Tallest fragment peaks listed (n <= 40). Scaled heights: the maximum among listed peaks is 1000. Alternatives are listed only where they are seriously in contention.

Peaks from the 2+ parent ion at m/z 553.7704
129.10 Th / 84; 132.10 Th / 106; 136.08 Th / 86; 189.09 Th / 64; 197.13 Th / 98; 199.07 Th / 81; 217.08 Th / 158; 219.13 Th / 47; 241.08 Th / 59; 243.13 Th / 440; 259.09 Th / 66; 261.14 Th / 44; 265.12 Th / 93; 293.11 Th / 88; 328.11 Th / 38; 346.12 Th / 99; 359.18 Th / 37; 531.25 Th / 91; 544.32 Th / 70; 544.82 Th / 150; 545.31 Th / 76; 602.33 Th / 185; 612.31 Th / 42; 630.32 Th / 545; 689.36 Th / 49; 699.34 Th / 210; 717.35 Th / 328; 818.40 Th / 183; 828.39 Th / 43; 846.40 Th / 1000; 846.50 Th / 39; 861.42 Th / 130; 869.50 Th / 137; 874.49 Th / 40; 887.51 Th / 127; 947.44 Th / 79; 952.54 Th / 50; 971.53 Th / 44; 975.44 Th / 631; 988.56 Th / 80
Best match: REASSVSEEL
Confidence in the match: very high
Other contenders: n/a
Elemental formula: C44H75N13O20
Calculated monoisotopic mass: 1105.5251 Da
Mass error: +1.0 ppm
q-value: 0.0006
Protein match: Alpha-ketoglutarate-dependent dioxygenase FTO (FTO, Q9C0B1)
Observed mass: 1105.526 Da
Peak assignments: 132.10: y1 +L; 261.14: y2 +E; 531.25: b5; 630.32: b6 +V; 717.35: b7 +S; 359.18: b7²⁺; 846.40: b8 +E; 975.44: b9 +E; 243.13: y2-H2O; 612.31: b6-H2O; 699.34: b7-H2O; 828.39: b8-H2O; 602.33: a6; 689.36: a7; 818.40: a8; 947.44: a9; 189.09: SE-CO internal; 199.07: SE-H2O internal; 217.08: SE internal; 241.08: EE-H2O internal; 259.09: EE internal; 328.11: SEE-H2O internal; 346.12: SEE internal

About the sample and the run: Derived from Homo sapiens. Frozen tumour tissue was homogenised and lysed in CHAPS. MHC I complexes were immunoprecipitated with W6/32, eluted with acid and peptides desalted on C18 stage tips. Runs used a nanoLC Aurora 25 cm C18 column with a 106 min gradient on an Orbitrap Ascend in DDA mode. A protease was not used on the sample before the peptides were measured. What were the spectra measured on? Orbitrap Ascend.